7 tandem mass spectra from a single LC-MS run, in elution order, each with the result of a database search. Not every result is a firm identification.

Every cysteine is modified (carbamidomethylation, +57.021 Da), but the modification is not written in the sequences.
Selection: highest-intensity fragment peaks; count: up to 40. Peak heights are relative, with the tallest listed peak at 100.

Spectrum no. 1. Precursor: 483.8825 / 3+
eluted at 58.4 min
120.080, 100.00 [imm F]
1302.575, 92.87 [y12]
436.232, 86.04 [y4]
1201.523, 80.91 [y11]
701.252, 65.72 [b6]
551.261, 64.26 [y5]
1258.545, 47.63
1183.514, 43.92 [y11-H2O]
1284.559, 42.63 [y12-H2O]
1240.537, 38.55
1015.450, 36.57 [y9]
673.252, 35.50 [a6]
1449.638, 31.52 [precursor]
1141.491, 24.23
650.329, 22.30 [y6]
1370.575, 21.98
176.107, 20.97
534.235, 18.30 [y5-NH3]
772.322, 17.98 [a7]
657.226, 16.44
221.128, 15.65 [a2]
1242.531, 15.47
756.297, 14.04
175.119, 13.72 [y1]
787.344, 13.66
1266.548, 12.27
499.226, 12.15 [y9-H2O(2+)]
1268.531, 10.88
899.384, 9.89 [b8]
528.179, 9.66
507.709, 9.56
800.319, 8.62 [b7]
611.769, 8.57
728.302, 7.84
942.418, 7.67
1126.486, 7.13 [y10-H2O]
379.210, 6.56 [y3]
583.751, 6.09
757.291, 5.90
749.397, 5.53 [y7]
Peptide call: FTGEVEVVDGGFR plus a calcium ion in place of two protons (+37.947 Da), site not determined, probability 90%

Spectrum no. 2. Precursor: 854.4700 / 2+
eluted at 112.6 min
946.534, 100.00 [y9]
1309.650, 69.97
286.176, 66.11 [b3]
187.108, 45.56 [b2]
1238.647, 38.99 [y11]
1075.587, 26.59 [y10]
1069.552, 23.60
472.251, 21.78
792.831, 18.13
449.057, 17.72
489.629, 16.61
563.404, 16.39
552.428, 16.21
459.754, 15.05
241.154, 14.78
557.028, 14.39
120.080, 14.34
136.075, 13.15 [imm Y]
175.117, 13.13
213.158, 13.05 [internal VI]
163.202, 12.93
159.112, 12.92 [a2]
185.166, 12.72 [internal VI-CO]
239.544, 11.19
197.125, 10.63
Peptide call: SVVIAYEPIW(kyn)AIGTGK, probability 35%; alternatively anything else, probability 65%

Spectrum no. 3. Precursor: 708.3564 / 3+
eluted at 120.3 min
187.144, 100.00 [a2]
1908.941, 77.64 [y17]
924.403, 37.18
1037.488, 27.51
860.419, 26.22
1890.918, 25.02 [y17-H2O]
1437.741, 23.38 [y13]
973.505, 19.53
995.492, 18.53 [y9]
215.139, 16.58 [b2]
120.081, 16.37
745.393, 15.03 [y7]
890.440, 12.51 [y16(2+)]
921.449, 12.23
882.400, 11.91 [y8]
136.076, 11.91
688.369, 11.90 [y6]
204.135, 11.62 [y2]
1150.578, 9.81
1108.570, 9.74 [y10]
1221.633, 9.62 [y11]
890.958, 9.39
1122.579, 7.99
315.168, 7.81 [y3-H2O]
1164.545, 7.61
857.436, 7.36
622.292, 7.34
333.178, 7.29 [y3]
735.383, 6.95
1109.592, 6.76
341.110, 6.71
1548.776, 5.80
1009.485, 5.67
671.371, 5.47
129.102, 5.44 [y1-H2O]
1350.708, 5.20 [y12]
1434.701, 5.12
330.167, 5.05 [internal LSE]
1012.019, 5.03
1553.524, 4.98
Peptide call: TIEDNLSELILDGNQIEGK plus a sodium ion in place of a proton (+21.982 Da), site not determined, probability 90%

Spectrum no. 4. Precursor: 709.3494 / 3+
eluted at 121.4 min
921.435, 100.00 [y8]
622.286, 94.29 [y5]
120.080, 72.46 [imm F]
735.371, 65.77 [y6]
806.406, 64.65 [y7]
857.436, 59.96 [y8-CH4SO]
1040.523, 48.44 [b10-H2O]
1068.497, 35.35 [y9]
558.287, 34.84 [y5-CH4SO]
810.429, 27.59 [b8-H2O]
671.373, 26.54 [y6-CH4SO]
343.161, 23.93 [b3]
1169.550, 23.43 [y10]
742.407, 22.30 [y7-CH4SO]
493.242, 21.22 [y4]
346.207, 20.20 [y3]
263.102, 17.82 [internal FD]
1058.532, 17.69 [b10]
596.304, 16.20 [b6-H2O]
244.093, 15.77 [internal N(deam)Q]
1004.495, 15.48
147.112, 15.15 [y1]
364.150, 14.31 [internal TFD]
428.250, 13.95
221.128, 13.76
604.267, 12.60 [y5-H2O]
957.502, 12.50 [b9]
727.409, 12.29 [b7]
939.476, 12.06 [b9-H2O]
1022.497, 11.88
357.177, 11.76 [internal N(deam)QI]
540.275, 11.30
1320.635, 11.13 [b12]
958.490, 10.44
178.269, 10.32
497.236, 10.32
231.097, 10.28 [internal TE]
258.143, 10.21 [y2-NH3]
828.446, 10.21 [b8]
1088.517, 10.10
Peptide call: VN(deam)QIGTLTETFDAIEM(ox)AQK, probability 95%
Precursor mass error: +0.7 ppm
Bonds covered: 12 of 18

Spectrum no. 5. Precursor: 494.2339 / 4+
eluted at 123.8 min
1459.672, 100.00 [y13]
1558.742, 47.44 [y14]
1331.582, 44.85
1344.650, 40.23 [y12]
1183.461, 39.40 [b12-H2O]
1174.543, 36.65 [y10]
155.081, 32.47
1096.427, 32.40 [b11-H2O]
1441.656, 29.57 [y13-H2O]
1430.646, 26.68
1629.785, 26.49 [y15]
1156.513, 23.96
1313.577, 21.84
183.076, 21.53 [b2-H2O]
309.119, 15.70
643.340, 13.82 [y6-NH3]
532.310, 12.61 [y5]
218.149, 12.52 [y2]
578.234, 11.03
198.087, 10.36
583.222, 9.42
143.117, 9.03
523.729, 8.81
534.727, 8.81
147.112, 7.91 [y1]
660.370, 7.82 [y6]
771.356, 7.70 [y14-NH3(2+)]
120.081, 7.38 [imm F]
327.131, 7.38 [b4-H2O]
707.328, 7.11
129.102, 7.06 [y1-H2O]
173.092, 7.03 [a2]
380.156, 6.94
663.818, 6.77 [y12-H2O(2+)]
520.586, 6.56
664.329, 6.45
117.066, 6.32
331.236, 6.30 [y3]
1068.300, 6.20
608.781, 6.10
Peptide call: EAGSAVDAVFESIQNSLAK, carrying a calcium ion in place of two protons (+37.947 Da) at an undetermined site, probability 90%

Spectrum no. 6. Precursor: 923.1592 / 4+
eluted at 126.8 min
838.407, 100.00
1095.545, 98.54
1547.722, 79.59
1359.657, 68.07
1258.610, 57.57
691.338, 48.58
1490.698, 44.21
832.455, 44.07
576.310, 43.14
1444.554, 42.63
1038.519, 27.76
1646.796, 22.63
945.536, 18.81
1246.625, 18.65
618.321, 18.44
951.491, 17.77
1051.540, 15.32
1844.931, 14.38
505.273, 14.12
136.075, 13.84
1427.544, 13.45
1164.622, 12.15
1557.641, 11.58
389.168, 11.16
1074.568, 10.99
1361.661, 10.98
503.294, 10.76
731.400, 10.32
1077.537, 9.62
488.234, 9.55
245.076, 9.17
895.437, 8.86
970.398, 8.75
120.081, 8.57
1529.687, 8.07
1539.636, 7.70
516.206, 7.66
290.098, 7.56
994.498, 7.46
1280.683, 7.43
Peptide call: unidentified

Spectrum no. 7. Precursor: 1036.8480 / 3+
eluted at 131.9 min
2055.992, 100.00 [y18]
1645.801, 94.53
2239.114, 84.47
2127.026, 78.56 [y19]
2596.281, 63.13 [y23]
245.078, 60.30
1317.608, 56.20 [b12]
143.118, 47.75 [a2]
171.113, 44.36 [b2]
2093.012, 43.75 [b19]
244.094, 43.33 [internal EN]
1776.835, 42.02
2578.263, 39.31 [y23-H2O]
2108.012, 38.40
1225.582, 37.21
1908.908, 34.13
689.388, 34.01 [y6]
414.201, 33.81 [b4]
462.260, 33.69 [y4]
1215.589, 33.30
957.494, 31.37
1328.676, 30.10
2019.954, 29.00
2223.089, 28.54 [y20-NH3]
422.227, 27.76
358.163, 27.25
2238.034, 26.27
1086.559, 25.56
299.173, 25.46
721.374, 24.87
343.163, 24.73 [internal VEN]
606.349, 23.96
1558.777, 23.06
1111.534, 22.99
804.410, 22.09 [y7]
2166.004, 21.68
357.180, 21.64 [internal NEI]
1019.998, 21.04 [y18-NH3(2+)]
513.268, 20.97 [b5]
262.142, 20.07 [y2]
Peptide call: AVENVNEIIAPEIIEGEFSVLDQVSIDK with a calcium ion in place of two protons (+37.947 Da) (unlocalised), probability 40%; alternatively anything else, probability 60%

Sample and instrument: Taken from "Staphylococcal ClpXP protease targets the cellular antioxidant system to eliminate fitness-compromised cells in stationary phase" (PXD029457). The sample was taken from Staphylococcus aureus. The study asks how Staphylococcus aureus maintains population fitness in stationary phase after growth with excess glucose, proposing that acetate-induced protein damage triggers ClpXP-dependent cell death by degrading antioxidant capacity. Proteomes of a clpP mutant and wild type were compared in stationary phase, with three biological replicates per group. Peptides were produced with trypsin as the protease. Spectra were acquired on Orbitrap Fusion Lumos.